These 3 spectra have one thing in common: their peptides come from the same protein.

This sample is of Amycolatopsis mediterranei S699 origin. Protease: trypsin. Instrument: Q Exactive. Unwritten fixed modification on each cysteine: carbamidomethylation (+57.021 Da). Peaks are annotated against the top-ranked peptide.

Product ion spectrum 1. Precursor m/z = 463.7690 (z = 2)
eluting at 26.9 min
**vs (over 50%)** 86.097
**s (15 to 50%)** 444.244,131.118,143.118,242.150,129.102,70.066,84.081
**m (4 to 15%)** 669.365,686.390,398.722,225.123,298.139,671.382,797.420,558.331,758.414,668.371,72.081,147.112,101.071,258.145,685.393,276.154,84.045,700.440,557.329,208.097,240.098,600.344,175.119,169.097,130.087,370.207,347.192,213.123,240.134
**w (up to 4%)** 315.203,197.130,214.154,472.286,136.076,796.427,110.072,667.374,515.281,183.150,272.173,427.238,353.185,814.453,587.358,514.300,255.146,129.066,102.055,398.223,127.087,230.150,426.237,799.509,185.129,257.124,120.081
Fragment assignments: 147.112 [y1]; 276.154 [y2]; 347.192 [y3]; 444.244 [y4]; 557.329 [y5]; 685.393 [y6]; 242.150 [b2]; 370.207 [b3]; 129.102 [y1-H2O]; 130.087 [y1-NH3]; 258.145 [y2-H2O]; 426.237 [y4-H2O]; 667.374 [y6-H2O]; 398.223 [y7-H2O^2]; 225.123 [b2-NH3]; 353.185 [b3-NH3]; 214.154 [a2]; 169.097 [PA internal]; 257.124 [QQ internal]; 298.139 [PAE internal]; 70.066 [imm. P]; 84.045 [imm. E-H2O]; 84.081 [imm. K-NH3]; 86.097 [imm. L/I]; 101.071 [imm. Q]; 102.055 [imm. E]
Proposed peptide: LQQLPAEK
Match confidence: 99%

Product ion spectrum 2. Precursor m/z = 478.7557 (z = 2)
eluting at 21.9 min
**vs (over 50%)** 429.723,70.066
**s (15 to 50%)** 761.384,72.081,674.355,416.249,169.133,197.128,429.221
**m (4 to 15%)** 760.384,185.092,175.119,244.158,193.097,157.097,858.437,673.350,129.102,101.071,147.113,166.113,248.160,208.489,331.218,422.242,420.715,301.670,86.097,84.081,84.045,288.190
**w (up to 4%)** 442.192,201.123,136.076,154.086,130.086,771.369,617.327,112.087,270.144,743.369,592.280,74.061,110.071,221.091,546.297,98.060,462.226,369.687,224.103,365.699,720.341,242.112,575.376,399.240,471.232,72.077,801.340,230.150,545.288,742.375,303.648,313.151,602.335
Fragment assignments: 147.113 [y1]; 248.160 [y2]; 416.249 [y4]; 545.288 [y5]; 673.350 [y7]; 760.384 [y8]; 429.221 [y9^2]; 197.128 [b2]; 129.102 [y1-H2O]; 130.086 [y1-NH3]; 230.150 [y2-H2O]; 742.375 [y8-H2O]; 169.133 [a2]; 224.103 [PSG-H2O internal]; 242.112 [PSG internal]; 270.144 [PAT internal]; 313.151 [PSGA internal]; 442.192 [PSGAE internal]; 70.066 [imm. P]; 72.081 [imm. V]; 74.061 [imm. T]; 84.045 [imm. E-H2O]; 84.081 [imm. K-NH3]
Proposed peptide: VPSGAEPATK
Match confidence: 99%

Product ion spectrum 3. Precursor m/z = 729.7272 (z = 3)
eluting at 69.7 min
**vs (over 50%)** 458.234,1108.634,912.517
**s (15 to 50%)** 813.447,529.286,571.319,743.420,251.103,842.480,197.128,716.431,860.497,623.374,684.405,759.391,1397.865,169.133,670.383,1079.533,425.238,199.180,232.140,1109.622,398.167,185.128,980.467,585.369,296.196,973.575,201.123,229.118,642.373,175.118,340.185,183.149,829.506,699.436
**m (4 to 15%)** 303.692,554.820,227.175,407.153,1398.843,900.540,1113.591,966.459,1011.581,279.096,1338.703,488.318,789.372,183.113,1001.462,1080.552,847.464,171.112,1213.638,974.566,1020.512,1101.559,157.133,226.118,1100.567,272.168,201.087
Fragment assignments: 175.118 [y1]; 232.140 [y2]; 458.234 [y4]; 571.319 [y5]; 684.405 [y6]; 813.447 [y7]; 912.517 [y8]; 1011.581 [y9]; 1108.634 [y10]; 554.820 [y10^2]; 185.128 [b2]; 980.467 [b9]; 1079.533 [b10]; 157.133 [a2]; 296.196 [VPV internal]; 340.185 [LPE internal]; 425.238 [PVVE internal]
Proposed peptide: LAELADFYGVPVVELLPEGR
Match confidence: 99%

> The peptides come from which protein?
XRE family transcriptional regulator (RAM_13950, A0A9R0U857).

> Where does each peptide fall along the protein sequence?
LAELADFYGVPVVELLPEGR (54-73), VPSGAEPATK (74-83), LQQLPAEK (91-98).

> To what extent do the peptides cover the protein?
The covered part amounts to 38 of 162 residues (23%).